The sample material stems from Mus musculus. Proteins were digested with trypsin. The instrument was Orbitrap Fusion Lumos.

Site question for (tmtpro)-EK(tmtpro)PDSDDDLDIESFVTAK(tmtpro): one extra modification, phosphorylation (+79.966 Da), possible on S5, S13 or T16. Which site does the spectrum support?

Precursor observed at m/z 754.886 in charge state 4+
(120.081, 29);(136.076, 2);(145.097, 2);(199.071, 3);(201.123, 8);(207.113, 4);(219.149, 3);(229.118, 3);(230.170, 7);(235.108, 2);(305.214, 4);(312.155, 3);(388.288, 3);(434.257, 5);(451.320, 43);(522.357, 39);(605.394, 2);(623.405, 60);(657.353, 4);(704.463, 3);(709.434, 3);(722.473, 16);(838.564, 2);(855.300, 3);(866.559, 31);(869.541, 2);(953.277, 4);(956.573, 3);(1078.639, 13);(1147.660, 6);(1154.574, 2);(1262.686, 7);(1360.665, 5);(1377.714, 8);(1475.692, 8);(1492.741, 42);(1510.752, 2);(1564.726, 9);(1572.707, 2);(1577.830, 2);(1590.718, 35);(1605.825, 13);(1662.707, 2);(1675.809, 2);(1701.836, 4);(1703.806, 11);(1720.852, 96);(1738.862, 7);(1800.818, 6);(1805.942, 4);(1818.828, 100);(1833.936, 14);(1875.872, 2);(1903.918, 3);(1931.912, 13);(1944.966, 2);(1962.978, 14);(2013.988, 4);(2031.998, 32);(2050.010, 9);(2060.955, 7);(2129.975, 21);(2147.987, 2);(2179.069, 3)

It is S5, and not S13, that fits b8+ at 1590.718, b10+ at 1818.828 and b11+ at 1931.912. When tested against y3+ at 623.405, b8+ at 1590.718 and b10+ at 1818.828, the placement at S5 holds and the placement at T16 does not. Position of the modification: S5. Written out: (tmtpro)-EK(tmtpro)PDS(ph)DDDLDIESFVTAK(tmtpro).

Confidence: 0.99
Annotation:
Imm-F	120.081
internal-VT	201.123
internal-SF-CO	207.113
internal-DL	229.118
internal-SF	235.108
cleaved tag	305.214
b1+	434.257
y1+	451.320
y2+	522.357
y3-H2O+	605.394
y3+	623.405
y4-H2O+	704.463
y4+	722.473
a2+	838.564
b2+	866.559
y5+	869.541
y6+	956.573
b4+	1078.639
b5-H3PO4+	1147.660
b6-H3PO4+	1262.686
b6+	1360.665
b7-H3PO4+	1377.714
b7+	1475.692
b8-H3PO4+	1492.741
b8-H2O+	1572.707
b8+	1590.718
b9-H3PO4+	1605.825
a9+	1675.809
b9+	1703.806
b10-H3PO4+	1720.852
b10-H2O+	1800.818
b10+	1818.828
b11-H3PO4+	1833.936
a11+	1903.918
b11+	1931.912
b12-H3PO4+	1962.978
b13-H3PO4+	2050.010
b12+	2060.955
b13-H2O+	2129.975
b13+	2147.987